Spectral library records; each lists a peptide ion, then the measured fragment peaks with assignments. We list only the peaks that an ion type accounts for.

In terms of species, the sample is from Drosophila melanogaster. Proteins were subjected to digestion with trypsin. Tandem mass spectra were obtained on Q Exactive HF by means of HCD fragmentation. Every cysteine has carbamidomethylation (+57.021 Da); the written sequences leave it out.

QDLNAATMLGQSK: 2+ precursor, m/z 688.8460
{101.071, 22} = a1; {129.102, 18} = y1-H2O; {143.118, 7} = LG-CO internal
{147.112, 9} = y1; {171.113, 15} = LG internal; {186.087, 8} = NA internal
{216.098, 16} = a2; {226.083, 45} = b2-H2O; {227.065, 34} = b2-NH3
{228.133, 27} = LN internal; {234.144, 37} = y2; {244.092, 72} = b2
{299.172, 14} = LNA internal; {339.165, 8} = b3-H2O; {340.151, 25} = b3-NH3
{357.176, 31} = b3; {362.203, 15} = y3; {402.198, 9} = y4-NH3
{419.225, 89} = y4; {453.211, 16} = b4-H2O; {454.192, 36} = b4-NH3
{524.248, 18} = b5-H2O; {525.232, 66} = b5-NH3; {532.309, 55} = y5
{595.283, 7} = b6-H2O; {596.270, 6} = b6-NH3; {663.350, 45} = y6
{679.839, 54} = p-H2O 2+; {696.331, 8} = b7-H2O; {764.398, 98} = y7
{817.416, 15} = y8-H2O; {835.435, 100} = y8; {906.470, 72} = y9
{940.459, 6} = b9-H2O; {1003.484, 7} = y10-NH3; {1020.516, 58} = y10
{1133.608, 26} = y11
P(correct): 0.99

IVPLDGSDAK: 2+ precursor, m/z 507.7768
{72.081, 35} = imm V; {84.081, 26} = imm K-NH3; {86.097, 100} = imm L/I
{129.102, 30} = y1-H2O; {130.087, 27} = y1-NH3; {147.113, 41} = y1
{183.149, 17} = PL-CO internal; {185.165, 43} = a2; {197.128, 3} = VP internal
{201.123, 3} = y2-NH3; {211.144, 8} = PL internal; {213.160, 14} = b2
{218.150, 17} = y2; {326.171, 3} = PLD internal; {401.699, 19} = y8 2+
{477.229, 7} = y5; {585.253, 6} = PLDGSD internal; {592.257, 18} = y6
{705.341, 12} = y7; {802.390, 18} = y8
P(correct): 0.99

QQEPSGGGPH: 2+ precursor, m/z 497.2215
{70.066, 63} = imm P; {84.045, 30} = imm E-H2O; {101.072, 15} = a1
{102.056, 20} = imm E; {110.072, 22} = imm H; {156.077, 23} = y1
{157.096, 3} = PS-CO internal; {185.092, 7} = PS internal; {212.103, 22} = GGP internal
{235.120, 14} = y2-H2O; {239.114, 31} = b2-H2O; {240.098, 70} = b2-NH3
{253.130, 33} = y2; {257.125, 8} = b2; {304.643, 44} = y7 2+
{310.151, 14} = y3; {367.174, 13} = y4; {368.157, 24} = b3-H2O
{369.142, 6} = b3-NH3; {386.167, 3} = b3; {424.194, 36} = y5
{488.218, 54} = p-H2O 2+; {493.214, 3} = y6-H2O; {511.227, 37} = y6
{590.268, 8} = y7-H2O; {608.280, 100} = y7; {719.312, 22} = y8-H2O
{723.304, 16} = b8-H2O; {737.320, 11} = y8
P(correct): 0.99